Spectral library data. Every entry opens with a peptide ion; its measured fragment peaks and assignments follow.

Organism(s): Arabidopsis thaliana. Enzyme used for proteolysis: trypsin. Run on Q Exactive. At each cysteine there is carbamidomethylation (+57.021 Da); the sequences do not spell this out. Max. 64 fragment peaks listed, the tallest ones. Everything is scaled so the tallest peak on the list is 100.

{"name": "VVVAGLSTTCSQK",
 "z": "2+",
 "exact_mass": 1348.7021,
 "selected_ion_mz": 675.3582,
 "msms": {"1152.553": 4,"1151.569": [13, "y_11"],"1149.545": 6,"1052.506": [23, "y_10"],"1037.472": 4,"1036.443": 12,"1035.451": 7,"981.466": [26, "y_9"],"924.455": [2, "y_8"],"833.370": 12,"811.361": [31, "y_7"],"774.413": 9,"724.337": [10, "y_6"],"718.344": 11,"623.279": [13, "y_5"],"558.326": 7,"546.264": 2,"522.233": [13, "y_4"],"456.171": 4,"362.205": [11, "y_3"],"341.217": [4, "internal VAGL"],"327.200": [6, "internal VVAG"],"299.138": 4,"298.213": [18, "b_3"],"270.180": [2, "internal VVA"],"258.145": [4, "y_2-NH3"],"249.123": 6,"228.134": [18, "internal VAG"],"200.103": 33,"199.144": [100, "b_2"],"183.077": 10,"175.119": 17,"175.087": 8,"173.093": 7,"171.149": [93, "a_2"],"171.113": [14, "internal VA"],"147.113": [10, "y_1"],"145.098": 4,"143.118": [12, "internal VA-CO"],"136.076": 11,"130.087": [4, "y_1-NH3"],"129.102": [26, "y_1-H2O"],"120.081": 30,"110.072": 2,"101.071": [8, "imm(Q)"]}}
How sure: 99%